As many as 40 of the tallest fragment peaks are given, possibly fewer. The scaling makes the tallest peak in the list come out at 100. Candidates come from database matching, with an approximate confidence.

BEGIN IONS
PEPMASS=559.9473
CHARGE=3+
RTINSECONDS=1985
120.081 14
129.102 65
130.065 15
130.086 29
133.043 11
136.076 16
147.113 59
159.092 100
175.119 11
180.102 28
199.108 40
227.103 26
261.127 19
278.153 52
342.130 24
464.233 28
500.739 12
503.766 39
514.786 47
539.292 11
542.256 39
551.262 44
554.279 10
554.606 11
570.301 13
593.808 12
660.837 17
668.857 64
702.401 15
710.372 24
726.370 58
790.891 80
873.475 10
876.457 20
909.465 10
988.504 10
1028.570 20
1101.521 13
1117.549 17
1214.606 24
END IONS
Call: PEDIRSTSNTLWMK, high, 99%
PTMs: none | Chemical formula: C72H116N20O24S | Calculated monoisotopic mass: 1676.8192 Da | Precursor error: +0.5 ppm | Explained intensity: 67% | Cleavages seen: 8 of 13 | Observed mass: 1676.820 Da
Interpreted peaks: {"y1-H2O": 129.102, "y1-NH3": 130.086, "y1": 147.113, "imm W": 159.092, "a2": 199.108, "b2": 227.103, "y2-NH3": 261.127, "y2": 278.153, "b3": 342.130, "y3": 464.233, "b9++": 500.739, "b10-H2O++": 542.256, "b10++": 551.262, "y11++": 668.857, "y12++": 726.370, "y13++": 790.891, "b10": 1101.521, "b11": 1214.606}

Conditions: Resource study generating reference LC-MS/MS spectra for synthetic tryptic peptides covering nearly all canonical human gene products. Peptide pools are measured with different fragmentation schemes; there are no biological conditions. Sample conditions: run type: standard. Peptides were fragmented with HCD. Source: synthetic peptides.